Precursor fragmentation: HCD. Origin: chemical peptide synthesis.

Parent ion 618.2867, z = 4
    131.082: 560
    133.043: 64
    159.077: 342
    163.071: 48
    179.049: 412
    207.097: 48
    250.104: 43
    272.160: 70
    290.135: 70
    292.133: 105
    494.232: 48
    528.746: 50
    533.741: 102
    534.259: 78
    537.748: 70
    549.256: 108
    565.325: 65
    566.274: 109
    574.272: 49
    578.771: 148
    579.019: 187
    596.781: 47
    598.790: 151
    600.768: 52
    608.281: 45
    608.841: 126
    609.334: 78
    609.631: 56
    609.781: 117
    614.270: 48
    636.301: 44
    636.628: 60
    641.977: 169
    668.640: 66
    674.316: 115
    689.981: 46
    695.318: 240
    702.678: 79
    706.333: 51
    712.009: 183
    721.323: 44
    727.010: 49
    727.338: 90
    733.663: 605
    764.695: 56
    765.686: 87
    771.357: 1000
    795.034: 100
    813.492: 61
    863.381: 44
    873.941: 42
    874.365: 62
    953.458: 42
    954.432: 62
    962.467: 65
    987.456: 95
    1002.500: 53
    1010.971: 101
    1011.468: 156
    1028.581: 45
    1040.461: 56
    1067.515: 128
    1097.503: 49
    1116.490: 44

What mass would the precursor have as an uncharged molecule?
2469.118 Da, from (m/z − 1.00728) × 4.

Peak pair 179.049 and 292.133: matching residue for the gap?
Gap: 113.084 | Match: leucine or isoleucine (L/I) | Residue mass: 113.084

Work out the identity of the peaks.
179.049: y1 +C(cam) | 292.133: y2 +I | 1097.503: y9 | 549.256: y9^2 | 598.790: y10^2 +V | 609.631: y15^3 | 962.467: y16^2 +P | 641.977: y16^3 | 695.318: y17^3 +C(cam) | 733.663: y18^3 +D | 771.357: y19^3 +L | 578.771: y19^4 | 795.034: y20^3 +A | 159.077: b2 +SA | 272.160: b3 +L | 727.010: b19^3 | 764.695: b20^3 +I | 953.458: y16-H2O^2 | 727.338: b13-NH3^2 | 131.082: a2 | 494.232: int. QHLD | 133.043: Imm-C(cam) | 579.019: y19^4 M+1

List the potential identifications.
SALDC(cam)PHQHLDVPHGKEEQIC(cam)
Posterior probability: 99%